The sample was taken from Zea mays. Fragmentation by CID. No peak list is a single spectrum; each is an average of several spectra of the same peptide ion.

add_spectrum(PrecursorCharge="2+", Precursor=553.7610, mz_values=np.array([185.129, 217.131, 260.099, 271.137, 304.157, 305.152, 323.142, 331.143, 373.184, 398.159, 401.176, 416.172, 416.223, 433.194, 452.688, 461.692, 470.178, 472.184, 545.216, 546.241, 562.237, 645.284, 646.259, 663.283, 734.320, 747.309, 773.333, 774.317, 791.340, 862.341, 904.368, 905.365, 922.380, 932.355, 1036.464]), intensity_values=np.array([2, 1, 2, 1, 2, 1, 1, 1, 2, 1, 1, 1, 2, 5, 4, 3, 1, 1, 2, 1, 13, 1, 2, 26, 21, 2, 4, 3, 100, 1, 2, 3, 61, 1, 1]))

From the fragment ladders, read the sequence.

Since the precursor at m/z 553.7610 has charge 2+, its neutral mass is 1105.507 Da.

From a start of water plus a proton (19.018), the y ions read from the C-terminal end:
y2 304.157: +285.139 = maybe E + R, or V + W; order not shown
y3 433.194: +129.037 = E
y4 562.237: +129.043 = E
y5 663.283: +101.046 = T
y6 734.320: +71.037 = A
y7 791.340: +57.020 = G
y8 922.380: +131.040 = M
Gap between the last y ion and the whole peptide (MH+): 184.13 = maybe A + L/I; order not shown

These singly charged ions give only part of the sequence: <gap 184.13>MGATEE<gap 285.139>.

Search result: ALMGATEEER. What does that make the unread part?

184.13 Da is AL, whose residues add up to 184.121.
285.139 Da is ER, whose residues add up to 285.144.
Whole peptide: calculated 1105.507 Da, measured 1105.507.

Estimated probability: 0.99
Peak assignments:
| m/z | ion |
|---|---|
| 791.340 | y7 |
| 922.380 | y8 |
| 663.283 | y5 |
| 734.320 | y6 |
| 562.237 | y4 |
| 433.194 | y3 |
| 773.333 | y7-H2O |
| 452.688 | y8-H2O²⁺ |
| 461.692 | y8²⁺ |
| 774.317 | y7-NH3 |
| 905.365 | y8-H2O M+1 |
| 260.099 | int. MGA |
| 904.368 | y8-H2O |
| 646.259 | y5-NH3 |
| 304.157 | y2 |
| 373.184 | b4 |
| 545.216 | y4-NH3 |
| 323.142 | y5-H2O²⁺ |
| 416.172 | y3-NH3 |